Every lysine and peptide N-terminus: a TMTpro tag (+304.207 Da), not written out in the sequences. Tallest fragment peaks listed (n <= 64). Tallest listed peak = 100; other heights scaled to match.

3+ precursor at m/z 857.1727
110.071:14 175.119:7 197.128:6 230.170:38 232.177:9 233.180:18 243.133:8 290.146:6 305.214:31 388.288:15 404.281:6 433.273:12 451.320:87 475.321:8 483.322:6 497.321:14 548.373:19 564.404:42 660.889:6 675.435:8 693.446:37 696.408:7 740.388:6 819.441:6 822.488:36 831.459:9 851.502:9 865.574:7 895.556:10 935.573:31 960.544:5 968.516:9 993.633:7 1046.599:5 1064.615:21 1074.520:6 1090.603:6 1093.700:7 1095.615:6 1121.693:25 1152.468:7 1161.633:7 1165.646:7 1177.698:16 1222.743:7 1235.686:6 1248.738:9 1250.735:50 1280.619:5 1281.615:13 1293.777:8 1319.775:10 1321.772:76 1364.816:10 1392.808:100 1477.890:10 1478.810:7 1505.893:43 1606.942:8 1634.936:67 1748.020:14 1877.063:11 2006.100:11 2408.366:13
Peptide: QKQQEAALELEELK
Estimated confidence: 99%
Modified residues: only the fixed ones; Elemental formula: C95[13C]21H196N22[15N]6O35; Share of listed intensity explained: 74%; Bond coverage: 13 of 13; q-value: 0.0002; Precursor neutral mass: 2568.496 Da; Stretches of unproven order: none
Peak annotations: 243.133 int(LE) | 305.214 cleaved tag | 433.273 b1+ | 451.320 y1+ | 497.321 b3++ | 564.404 y2+ | 675.435 y3-H2O+ | 693.446 y3+ | 822.488 y4+ | 851.502 p-NH3+++ | 865.574 b2+ | 935.573 y5+ | 993.633 b3+ | 1046.599 y6-H2O+ | 1064.615 y6+ | 1093.700 a4+ | 1121.693 b4+ | 1177.698 y7+ | 1222.743 a5+ | 1248.738 y8+ | 1250.735 b5+ | 1293.777 a6+ | 1319.775 y9+ | 1321.772 b6+ | 1364.816 a7+ | 1392.808 b7+ | 1477.890 a8+ | 1505.893 b8+ | 1606.942 a9+ | 1634.936 b9+ | 1748.020 b10+ | 1877.063 b11+ | 2006.100 b12+

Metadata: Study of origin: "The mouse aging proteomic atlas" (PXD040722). Species: Mus musculus. The sample: strain: C57BL/6J; genotype: wild type; mixed in run: ages 6, 15, 24 and 30 months. The enzyme used for digestion was trypsin. Acquisition was done on Orbitrap Fusion Lumos.